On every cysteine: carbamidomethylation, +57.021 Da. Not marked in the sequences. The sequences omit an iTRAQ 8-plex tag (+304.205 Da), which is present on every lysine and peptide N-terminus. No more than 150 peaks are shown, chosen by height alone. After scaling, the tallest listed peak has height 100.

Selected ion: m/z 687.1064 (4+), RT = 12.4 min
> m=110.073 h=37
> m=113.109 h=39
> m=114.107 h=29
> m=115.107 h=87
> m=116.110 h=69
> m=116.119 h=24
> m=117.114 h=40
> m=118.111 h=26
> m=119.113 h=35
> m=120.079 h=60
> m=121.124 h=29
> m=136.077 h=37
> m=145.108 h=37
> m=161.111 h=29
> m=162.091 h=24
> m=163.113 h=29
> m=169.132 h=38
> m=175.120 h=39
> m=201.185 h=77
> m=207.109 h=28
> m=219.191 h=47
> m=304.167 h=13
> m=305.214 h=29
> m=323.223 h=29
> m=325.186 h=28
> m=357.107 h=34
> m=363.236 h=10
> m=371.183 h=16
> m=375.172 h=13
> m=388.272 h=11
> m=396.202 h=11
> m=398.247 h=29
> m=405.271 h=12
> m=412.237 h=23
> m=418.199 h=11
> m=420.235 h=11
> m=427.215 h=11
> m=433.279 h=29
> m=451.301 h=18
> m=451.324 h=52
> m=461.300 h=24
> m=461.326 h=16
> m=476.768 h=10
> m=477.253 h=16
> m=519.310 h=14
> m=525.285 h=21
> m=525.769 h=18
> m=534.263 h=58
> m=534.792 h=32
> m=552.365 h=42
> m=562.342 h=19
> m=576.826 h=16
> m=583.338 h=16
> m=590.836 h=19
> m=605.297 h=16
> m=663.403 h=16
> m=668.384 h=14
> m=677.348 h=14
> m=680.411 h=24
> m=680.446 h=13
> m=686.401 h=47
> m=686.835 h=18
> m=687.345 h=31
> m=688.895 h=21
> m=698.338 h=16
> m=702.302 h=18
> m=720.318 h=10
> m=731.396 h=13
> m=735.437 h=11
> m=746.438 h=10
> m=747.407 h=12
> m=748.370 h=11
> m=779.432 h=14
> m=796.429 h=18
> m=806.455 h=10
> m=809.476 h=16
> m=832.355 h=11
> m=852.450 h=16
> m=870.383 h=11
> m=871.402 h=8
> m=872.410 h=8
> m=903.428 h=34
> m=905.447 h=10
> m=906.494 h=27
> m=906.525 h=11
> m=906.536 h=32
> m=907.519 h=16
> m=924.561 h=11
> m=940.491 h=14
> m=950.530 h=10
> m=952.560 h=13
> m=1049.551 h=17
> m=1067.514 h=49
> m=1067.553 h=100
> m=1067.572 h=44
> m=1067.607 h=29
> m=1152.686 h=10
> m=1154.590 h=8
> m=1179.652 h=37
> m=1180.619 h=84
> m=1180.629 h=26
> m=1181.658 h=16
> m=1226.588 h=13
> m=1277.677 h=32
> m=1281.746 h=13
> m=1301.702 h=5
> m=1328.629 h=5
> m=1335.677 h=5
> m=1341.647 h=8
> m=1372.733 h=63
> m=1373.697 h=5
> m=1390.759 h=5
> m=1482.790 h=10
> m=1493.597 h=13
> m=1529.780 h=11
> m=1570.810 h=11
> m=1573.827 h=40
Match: RPQHEDIPVQSFTPEQTK
Certainty: high
Lower-ranked matches: none found
Molecular formula: C107[13C]14H193N33[15N]2O37 | Explained intensity: 37% | Bond coverage: 13 of 17 | Protein match: TOM1-like protein (Ahy_B05g078716, A0A444Z7S9) | Location: 208-225 | Species: Arachis hypogaea | Measured neutral mass: 2744.396 Da | Order taken from the database: P2-H4, Q10-S11, F12-T13
Explained peaks: 110.073 (imm(H)) | 113.109 (reporter) | 114.107 (reporter) | 115.107 (reporter) | 116.110 (reporter) | 116.119 (reporter) | 117.114 (reporter) | 118.111 (reporter) | 119.113 (reporter) | 305.214 (whole tag) | 325.186 (internal-PVQ) | 412.237 (b4^2) | 451.324 (y1) | 461.326 (b1) | 476.768 (b5^2) | 525.285 (b6-H2O^2) | 525.769 (b6-NH3^2) | 534.263 (b6^2) | 552.365 (y2) | 590.836 (b7^2) | 663.403 (y3-NH3) | 680.411 (y3) | 688.895 (b9^2) | 796.429 (b11^2) | 806.455 (b4-NH3) | 809.476 (y4) | 906.525 (y5) | 952.560 (b5) | 1049.551 (b6-H2O) | 1067.553 (b6) | 1154.590 (y7) | 1180.629 (b7) | 1277.677 (b8) | 1573.827 (b11-H2O)

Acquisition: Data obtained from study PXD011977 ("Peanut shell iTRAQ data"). Species: Arachis hypogaea. Sample details: run type: fraction series; material: shell; extract: high-pH reversed-phase peptide fraction; itraq channels: mixed treatment conditions. Digestion enzyme: trypsin. Acquired on TripleTOF 5600.